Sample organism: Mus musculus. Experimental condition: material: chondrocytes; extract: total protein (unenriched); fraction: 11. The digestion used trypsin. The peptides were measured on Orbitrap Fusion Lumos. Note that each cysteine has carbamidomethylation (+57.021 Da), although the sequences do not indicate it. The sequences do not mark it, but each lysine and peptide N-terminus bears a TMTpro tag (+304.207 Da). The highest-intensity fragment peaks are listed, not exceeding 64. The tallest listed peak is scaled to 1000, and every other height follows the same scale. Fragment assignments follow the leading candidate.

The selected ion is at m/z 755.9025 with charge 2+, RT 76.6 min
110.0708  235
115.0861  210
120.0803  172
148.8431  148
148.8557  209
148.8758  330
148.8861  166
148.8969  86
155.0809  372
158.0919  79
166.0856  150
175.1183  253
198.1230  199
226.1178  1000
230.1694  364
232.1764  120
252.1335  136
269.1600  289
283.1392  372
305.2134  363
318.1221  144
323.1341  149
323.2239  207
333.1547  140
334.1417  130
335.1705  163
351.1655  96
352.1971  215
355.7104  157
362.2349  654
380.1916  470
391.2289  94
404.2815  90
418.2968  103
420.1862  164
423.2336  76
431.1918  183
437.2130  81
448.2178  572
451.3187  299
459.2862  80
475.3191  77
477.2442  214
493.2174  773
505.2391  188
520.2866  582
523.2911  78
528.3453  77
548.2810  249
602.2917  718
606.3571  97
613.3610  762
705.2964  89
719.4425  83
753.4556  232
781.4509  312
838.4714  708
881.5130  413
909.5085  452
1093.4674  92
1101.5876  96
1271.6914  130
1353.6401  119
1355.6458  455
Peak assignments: y1 +F 166.0856 | y3 +QG 351.1655 | y4 +P 448.2178 | y5 +G 505.2391 | y6 +P 602.2917 | b1 +G 362.2349 | b2 +P 459.2862 | b4 +PG 613.3610 | b6 +PA 781.4509 | b7 +G 838.4714 | b8 +A 909.5085 | y3-H2O 333.1547 | y3-NH3 334.1417 | y4-NH3 431.1918 | a3 528.3453 | a6 753.4556 | a8 881.5130 | GPA internal 226.1178 | PPG internal 252.1335 | GPQ internal 283.1392 | PGPQ internal 380.1916 | PGPQG internal 437.2130 | PPGPAG internal 477.2442 | Imm-F 120.0803 | intact tag 305.2134
Assignment: GPPGPAGAPGPQGF, 99%
Modifications: only the fixed ones; Calculated monoisotopic mass: 1509.7901 Da; Error: +0.3 ppm; Bonds covered: 10 of 13; Precursor neutral mass: 1509.790 Da; Residues the ladder does not order: P3-G4, P5-A6, Q12-G13